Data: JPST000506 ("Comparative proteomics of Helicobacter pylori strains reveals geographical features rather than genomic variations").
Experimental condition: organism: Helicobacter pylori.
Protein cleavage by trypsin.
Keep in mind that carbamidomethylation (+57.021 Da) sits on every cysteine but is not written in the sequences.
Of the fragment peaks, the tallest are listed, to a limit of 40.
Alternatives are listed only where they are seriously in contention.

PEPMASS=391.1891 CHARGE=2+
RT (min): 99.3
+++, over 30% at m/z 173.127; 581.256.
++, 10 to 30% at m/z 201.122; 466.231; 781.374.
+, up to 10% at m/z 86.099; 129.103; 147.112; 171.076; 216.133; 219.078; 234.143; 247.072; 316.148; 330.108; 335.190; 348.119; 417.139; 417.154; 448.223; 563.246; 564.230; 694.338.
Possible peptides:
- SLDMTSK (confident)
PTMs: none | Chemical formula: C31H56N8O13S | Theoretical neutral mass: 780.3688 Da | Precursor error: -6.5 ppm | Bond coverage: 6 of 6 | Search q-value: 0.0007 | Measured neutral mass: 780.364 Da | Residues the ladder does not order: none
Ions assigned:
| m/z | ion |
|---|---|
| 129.103 | y1-H2O |
| 147.112 | y1 |
| 173.127 | a2 |
| 201.122 | b2 |
| 216.133 | y2-H2O |
| 219.078 | int DM-CO |
| 234.143 | y2 |
| 247.072 | int DM |
| 316.148 | b3 |
| 330.108 | int DMT-H2O |
| 335.190 | y3 |
| 348.119 | int DMT |
| 448.223 | y4-H2O |
| 466.231 | y4 |
| 563.246 | y5-H2O |
| 564.230 | y5-NH3 |
| 581.256 | y5 |
| 694.338 | y6 |
| 781.374 | prec |